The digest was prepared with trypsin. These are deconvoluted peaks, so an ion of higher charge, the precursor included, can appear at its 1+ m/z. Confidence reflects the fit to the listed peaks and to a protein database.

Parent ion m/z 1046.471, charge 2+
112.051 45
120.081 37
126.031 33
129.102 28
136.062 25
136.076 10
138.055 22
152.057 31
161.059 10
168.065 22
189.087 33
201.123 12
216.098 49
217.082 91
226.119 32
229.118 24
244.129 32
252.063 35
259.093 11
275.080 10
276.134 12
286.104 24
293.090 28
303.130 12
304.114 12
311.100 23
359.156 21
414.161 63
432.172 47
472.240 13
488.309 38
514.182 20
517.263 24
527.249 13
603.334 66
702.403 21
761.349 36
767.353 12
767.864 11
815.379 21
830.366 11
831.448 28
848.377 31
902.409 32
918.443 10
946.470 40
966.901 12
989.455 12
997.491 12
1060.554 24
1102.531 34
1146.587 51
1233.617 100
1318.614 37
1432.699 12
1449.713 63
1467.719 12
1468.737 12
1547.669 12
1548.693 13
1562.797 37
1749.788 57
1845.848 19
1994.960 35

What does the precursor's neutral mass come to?
2090.927 Da, obtained as 2 × (m/z − 1.00728).

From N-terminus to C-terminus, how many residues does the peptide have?
The peptide has 18 residues.

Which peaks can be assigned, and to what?
1233.617 (y(11)), 217.082 (b(2)), 603.334 (y(5)), 414.161 (b(4)-18), 1449.713 (y(13)-98), 1749.788 (b(16)-98), 1146.587 (y(10)), 216.098 (int SQ), 432.172 (b(4)), 946.470 (y(8)), 488.309 (y(4)), 1562.797 (y(14)-98), 120.081 (Imm-F), 761.349 (b(7)-98), 189.087 (a(2)), 244.129 (int DK), 848.377 (b(8)-98), 831.448 (y(7)), 286.104 (b(3)-18), 229.118 (int LD), 702.403 (y(6)), 359.156 (int DKD), 472.240 (int EVDK), 527.249 (b(5)-18), 201.123 (int SL), 1547.669 (y(13)), 997.491 (precursor-98^2), 304.114 (b(3))

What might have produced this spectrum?
SESQIS[+79.9663]FSSLDEVDKDLL (98%)

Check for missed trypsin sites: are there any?
It contains 1, located after K15.

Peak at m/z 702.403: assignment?
m/z 702.403 is identified as y(6), representing the last 6 residues (VDKDLL), charge 1+.